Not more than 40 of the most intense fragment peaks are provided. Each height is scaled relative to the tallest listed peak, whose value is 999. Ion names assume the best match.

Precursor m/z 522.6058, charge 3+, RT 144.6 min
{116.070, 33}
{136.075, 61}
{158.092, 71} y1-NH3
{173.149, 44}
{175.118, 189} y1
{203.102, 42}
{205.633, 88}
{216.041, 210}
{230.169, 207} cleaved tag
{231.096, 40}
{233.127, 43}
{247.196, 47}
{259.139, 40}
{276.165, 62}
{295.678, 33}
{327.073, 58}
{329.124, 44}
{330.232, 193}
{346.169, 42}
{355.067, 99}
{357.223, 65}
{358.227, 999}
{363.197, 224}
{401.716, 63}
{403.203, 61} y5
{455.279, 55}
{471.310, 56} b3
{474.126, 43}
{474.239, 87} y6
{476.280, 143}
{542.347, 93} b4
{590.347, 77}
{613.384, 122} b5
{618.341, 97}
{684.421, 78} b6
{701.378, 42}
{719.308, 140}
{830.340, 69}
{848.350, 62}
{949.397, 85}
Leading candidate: [TMT6plex]-AAVAAAAAS[Phospho]VAGGGGR - 0.90
Mods: a TMT 6/10/11-plex tag on the N-terminus and phosphorylation on S9; Cleavages seen: 7 of 15; From protein: Uncharacterized protein (CHLRE_13g563006v5, A0A2K3CZ20); Order not fixed by the main ion series: A1-V3, A7-V10

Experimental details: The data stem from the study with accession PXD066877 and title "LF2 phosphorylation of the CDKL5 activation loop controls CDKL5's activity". The sample under study is from Chlamydomonas reinhardtii. The proteins had been digested by trypsin. The method of fragmentation was HCD.